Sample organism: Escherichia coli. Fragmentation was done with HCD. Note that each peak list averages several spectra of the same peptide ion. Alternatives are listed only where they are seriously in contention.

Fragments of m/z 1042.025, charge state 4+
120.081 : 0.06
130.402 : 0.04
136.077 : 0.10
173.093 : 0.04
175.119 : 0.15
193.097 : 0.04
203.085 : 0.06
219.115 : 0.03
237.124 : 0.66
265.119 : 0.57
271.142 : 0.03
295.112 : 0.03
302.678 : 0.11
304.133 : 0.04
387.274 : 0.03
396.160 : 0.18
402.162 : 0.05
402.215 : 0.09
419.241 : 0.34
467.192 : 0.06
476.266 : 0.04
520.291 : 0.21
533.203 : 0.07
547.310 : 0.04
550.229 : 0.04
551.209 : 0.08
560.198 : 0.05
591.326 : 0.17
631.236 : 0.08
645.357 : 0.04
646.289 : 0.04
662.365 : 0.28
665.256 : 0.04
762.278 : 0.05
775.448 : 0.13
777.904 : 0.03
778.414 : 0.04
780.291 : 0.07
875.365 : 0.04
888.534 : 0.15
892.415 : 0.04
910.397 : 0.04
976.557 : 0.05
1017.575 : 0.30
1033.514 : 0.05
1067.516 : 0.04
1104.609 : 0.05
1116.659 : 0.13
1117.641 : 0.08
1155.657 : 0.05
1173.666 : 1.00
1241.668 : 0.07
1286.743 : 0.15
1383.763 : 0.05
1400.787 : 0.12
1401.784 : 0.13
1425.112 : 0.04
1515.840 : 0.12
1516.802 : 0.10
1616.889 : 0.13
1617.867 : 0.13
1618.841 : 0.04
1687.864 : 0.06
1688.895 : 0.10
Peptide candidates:
  GTLGSLGGFSVTNNTQLGLTFTYM(+15.99)ATDN(+0.98)IGVELLAATPFR - 0.55
  GTLGSLGGFSVTN(+0.98)NTQLGLTFTYM(+15.99)ATDNIGVELLAATPFR - 0.15
  GTLGSLGGFSVTNN(+0.98)TQLGLTFTYM(+15.99)ATDNIGVELLAATPFR - 0.15
Source protein: Outer membrane protein W (ompW, P0A915)
Ions assigned for the first candidate:
1173.666 → y(11)
237.124 → int. TY-CO
265.119 → int. TY
419.241 → y(3)
1017.575 → y(9)
662.365 → y(6)
520.291 → y(4)
591.326 → y(5)
1286.743 → y(12)
175.119 → y(1)
888.534 → y(8)
1401.784 → y(13)
1116.659 → y(10)
775.448 → y(7)
1617.867 → y(15)
1516.802 → y(14)
1688.895 → y(16)
136.077 → immonium Y
402.215 → y(3)-NH3
120.081 → immonium F
1155.657 → y(11)-H2O
1383.763 → y(13)-H2O
173.093 → int. AT